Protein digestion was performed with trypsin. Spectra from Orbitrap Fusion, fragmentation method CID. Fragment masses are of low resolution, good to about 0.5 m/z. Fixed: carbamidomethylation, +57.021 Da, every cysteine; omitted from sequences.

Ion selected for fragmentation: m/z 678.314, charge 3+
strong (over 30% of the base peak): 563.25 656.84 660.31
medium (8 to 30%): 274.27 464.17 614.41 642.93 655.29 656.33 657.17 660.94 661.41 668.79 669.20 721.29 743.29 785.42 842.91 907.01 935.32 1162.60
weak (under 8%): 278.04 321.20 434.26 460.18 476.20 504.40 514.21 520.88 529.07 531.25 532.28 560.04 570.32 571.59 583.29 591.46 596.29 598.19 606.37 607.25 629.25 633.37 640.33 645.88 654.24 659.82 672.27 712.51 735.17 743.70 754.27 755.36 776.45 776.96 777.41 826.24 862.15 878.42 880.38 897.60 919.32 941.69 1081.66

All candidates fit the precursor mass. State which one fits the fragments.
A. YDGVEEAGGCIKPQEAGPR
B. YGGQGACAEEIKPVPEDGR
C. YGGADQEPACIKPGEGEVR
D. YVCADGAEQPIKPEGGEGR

Selected: C, YGGADQEPACIKPGEGEVR.

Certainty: 99%
Peak labels:
| m/z | ion |
|---|---|
| 656.84 | y12²⁺ |
| 842.91 | y15²⁺ |
| 743.29 | y7 |
| 907.01 | y17²⁺ |
| 785.42 | y14²⁺ |
| 721.29 | b7 |
| 935.32 | y18²⁺ |
| 464.17 | b5 |
| 274.27 | y2 |
| 1162.60 | b11 |
| 645.88 | b12²⁺ |
| 278.04 | b3 |
| 878.42 | y16²⁺ |
| 880.38 | b17²⁺ |
| 460.18 | y4 |
| 629.25 | y6-NH3 |